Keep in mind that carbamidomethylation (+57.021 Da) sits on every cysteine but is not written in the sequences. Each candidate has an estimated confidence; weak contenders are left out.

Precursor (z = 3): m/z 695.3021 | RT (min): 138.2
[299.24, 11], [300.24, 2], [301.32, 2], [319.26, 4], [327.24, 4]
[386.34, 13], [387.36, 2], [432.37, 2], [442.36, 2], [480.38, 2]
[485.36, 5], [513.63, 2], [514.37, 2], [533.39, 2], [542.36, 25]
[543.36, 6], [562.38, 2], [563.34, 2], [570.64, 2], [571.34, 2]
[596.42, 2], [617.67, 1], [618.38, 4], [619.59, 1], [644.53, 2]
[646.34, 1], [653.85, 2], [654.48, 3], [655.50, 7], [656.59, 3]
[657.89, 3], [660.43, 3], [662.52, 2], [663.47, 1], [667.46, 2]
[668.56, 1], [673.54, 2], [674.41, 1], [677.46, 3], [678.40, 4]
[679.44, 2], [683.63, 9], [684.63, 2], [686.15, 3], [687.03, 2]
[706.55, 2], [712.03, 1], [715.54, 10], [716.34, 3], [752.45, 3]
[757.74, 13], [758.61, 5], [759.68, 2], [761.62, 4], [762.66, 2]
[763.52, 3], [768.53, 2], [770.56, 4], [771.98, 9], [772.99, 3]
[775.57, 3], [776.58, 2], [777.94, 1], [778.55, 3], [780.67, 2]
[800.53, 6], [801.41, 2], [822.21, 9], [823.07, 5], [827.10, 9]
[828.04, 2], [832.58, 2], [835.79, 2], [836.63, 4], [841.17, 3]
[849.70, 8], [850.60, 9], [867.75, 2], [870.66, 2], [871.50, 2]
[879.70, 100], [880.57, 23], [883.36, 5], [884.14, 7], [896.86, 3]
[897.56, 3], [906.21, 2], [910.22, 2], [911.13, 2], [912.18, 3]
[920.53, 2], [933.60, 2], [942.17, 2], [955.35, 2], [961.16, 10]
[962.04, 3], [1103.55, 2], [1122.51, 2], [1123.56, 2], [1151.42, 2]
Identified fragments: -
Top candidate: no confident match
Precursor neutral mass: 2082.884 Da

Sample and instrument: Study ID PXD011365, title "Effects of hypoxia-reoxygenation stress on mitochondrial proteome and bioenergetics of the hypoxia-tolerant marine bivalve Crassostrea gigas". Biological source: Magallana gigas. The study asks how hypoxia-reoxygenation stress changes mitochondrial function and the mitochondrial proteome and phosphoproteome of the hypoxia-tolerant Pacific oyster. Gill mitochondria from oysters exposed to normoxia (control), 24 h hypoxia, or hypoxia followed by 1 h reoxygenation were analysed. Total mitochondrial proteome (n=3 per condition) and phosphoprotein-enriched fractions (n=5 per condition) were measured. Recorded for this sample: material: gill mitochondria; extract: phosphoprotein-enriched mitochondrial proteins. The digesting enzyme was trypsin. Peptide fragmentation: CID. MS2 resolution: low (0.5 m/z tolerance).